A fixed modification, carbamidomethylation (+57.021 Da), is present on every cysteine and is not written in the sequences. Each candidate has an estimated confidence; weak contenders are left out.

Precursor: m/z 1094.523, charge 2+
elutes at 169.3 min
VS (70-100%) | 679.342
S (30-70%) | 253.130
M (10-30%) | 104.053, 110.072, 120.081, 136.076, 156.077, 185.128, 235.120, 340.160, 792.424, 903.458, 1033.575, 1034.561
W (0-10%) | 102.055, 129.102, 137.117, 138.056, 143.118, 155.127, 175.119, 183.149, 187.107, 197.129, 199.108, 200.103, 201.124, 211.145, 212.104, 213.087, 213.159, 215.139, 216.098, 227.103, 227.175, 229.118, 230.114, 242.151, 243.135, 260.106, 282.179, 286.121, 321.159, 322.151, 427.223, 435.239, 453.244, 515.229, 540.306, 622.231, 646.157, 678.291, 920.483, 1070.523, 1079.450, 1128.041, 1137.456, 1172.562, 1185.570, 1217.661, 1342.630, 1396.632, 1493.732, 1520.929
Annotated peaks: 679.34 y6; 253.13 y2; 792.42 y7; 156.08 y1; 235.12 y2-H2O; 1033.58 y9; 185.13 internal-AI; 110.07 imm(H); 104.05 imm(M); 136.08 imm(Y); 340.16 y3; 903.46 y8-NH3; 260.11 internal-MQ; 242.15 internal-LQ; 201.12 internal-LS; 453.24 y4; 211.15 internal-IP; 920.48 y8; 212.10 internal-QT-H2O; 515.23 b5-H2O; 227.10 internal-PE; 230.11 internal-QT; 1396.63 b12; 199.11 internal-PE-CO; 215.14 internal-EL-CO; 227.18 internal-IL; 322.15 y3-H2O; 1137.46 b10-H2O; 678.29 b6-H2O; 435.24 y4-H2O; 183.15 internal-IP-CO; 243.14 internal-EL; 286.12 b3-H2O; 102.06 imm(E)
Candidate peptides:
1) ATMQTYCDAILQIPELSPH	90%
Modified residues: only the fixed ones | Formula: C95H150N24O31S2 | Intensity explained: 77% | Protein: Conserved oligomeric Golgi complex subunit 7 (COG7, P83436) | Protein's organism: Homo sapiens | Neutral mass: 2187.031 Da | Order taken from the database: A1-I10, P14-E15

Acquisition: The sample was prepared from Homo sapiens. Sample details: material: formalin-fixed paraffin-embedded tumor tissue; clinical group: diffuse large B-cell lymphoma; mixed: patient tumor and super-SILAC cell line standard; extract: tryptic peptides, strong anion exchange fractionation. MS2 fragmentation method: HCD.